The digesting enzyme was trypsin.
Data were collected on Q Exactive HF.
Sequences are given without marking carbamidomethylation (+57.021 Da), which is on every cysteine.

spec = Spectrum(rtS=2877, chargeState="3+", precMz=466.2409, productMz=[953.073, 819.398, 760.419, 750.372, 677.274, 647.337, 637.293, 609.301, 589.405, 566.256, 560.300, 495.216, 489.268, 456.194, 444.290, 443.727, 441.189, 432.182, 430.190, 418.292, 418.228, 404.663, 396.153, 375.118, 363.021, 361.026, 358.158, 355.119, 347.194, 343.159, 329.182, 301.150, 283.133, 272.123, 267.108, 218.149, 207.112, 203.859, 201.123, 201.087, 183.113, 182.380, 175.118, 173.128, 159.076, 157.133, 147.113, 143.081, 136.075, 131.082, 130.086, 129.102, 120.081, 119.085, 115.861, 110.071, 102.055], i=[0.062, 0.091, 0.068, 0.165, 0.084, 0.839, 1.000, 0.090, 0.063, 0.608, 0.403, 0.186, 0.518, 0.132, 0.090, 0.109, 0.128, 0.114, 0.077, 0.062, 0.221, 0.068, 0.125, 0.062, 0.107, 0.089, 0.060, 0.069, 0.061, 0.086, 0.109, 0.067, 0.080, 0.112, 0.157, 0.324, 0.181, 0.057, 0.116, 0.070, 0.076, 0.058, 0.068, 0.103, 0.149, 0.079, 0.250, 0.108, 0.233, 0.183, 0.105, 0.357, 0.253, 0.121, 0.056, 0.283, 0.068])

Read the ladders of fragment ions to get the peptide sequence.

The neutral mass calculated from the precursor m/z 466.2409 and charge 3+ is 1395.701 Da.

Start at 19.018 (water plus a proton) and follow the y series from the C-terminus:
y1 147.113: +128.095 = K
y2 218.149: +71.036 = A
y3 347.194: +129.045 = E
y4 418.228: +71.034 = A
y5 489.268: +71.040 = A
y6 560.300: +71.032 = A
y7 647.337: +87.037 = S
y8 760.419: +113.082 = L/I
Spacing between the final y ion and MH+: 636.29 = an unassigned stretch

b series read N-terminus first; origin at a proton (1.007):
b2 267.108: +266.101 = perhaps E + H (order unknown)
b3 396.153: +129.045 = E
b4 495.216: +99.063 = V
b5 566.256: +71.040 = A
b6 637.293: +71.037 = A
b7 750.372: +113.079 = L/I

Together the steps give <gap 266.101>EVAALSAAAEAK, with each open stretch written as its mass. Each L may be isoleucine.

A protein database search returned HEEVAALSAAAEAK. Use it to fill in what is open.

Gap 266.101 -> HE (266.102)
The peptide's calculated mass is 1395.699 Da.

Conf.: 99%
What each peak is: 637.293 -> b6; 647.337 -> y7; 566.256 -> b5; 489.268 -> y5; 560.300 -> y6; 129.102 -> y1-H2O; 218.149 -> y2; 110.071 -> H immonium; 147.113 -> y1; 418.228 -> y4; 495.216 -> b4; 131.082 -> int(SA-CO); 750.372 -> b7; 267.108 -> b2; 159.076 -> int(SA); 396.153 -> b3; 201.123 -> y2-NH3; 272.123 -> int(AAE); 329.182 -> y3-H2O; 143.081 -> int(AA); 130.086 -> y1-NH3; 819.398 -> b8-H2O; 609.301 -> a6; 343.159 -> int(AAAE); 201.087 -> int(AE); 102.055 -> E immonium; 760.419 -> y8; 301.150 -> int(SAAA); 347.194 -> y3; 358.158 -> int(EEV)